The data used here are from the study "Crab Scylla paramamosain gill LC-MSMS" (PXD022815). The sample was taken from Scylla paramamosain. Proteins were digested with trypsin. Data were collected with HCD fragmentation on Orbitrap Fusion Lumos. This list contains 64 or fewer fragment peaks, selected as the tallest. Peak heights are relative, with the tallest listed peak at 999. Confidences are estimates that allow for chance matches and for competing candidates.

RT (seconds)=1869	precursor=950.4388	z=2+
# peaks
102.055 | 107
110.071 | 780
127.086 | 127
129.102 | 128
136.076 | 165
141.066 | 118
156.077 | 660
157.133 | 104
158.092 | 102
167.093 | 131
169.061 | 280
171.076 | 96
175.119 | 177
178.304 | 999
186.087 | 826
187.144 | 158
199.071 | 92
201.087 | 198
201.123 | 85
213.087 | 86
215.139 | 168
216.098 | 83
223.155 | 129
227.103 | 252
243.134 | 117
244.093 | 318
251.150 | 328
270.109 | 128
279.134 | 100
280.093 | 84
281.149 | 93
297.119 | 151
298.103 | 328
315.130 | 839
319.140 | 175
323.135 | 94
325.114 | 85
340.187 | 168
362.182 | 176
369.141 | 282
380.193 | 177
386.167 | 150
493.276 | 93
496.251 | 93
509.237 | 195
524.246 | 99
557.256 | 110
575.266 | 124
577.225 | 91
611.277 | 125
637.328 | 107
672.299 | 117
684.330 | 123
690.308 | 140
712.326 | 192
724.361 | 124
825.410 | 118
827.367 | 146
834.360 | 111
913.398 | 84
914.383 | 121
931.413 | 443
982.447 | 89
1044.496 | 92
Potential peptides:
#1 ANEALTSGSELHLEEYH (99%)
Mods: none
Formula: C81H122N22O31
Monoisotopic mass: 1898.8646 Da
Explained intensity: 59%
Backbone bonds with an ion: 8 of 16
Protein match: Hemocyanin subunit 2 (A0A0U1ZZD3)
Residues: 460-476
Protein's organism: Scylla paramamosain
Measured neutral mass: 1898.863 Da
Peak labels: 315.130 -> b3, 186.087 -> b2, 110.071 -> immonium H, 156.077 -> y1, 298.103 -> b3-NH3, 251.150 -> internal LH, 244.093 -> internal NE, 369.141 -> b4-NH3, 169.061 -> b2-NH3, 201.087 -> internal EA, 509.237 -> internal HLEE, 380.193 -> internal ELH, 362.182 -> internal ELH-H2O, 319.140 -> y2, 215.139 -> internal LT, 136.076 -> immonium Y, 187.144 -> internal LT-CO, 297.119 -> b3-H2O, 386.167 -> b4, 827.367 -> y6, 690.308 -> y5, 223.155 -> internal LH-CO, 672.299 -> y5-H2O, 243.134 -> internal EL, 102.055 -> immonium E, 158.092 -> a2, 493.276 -> internal ELHL, 577.225 -> y4, 216.098 -> internal NE-CO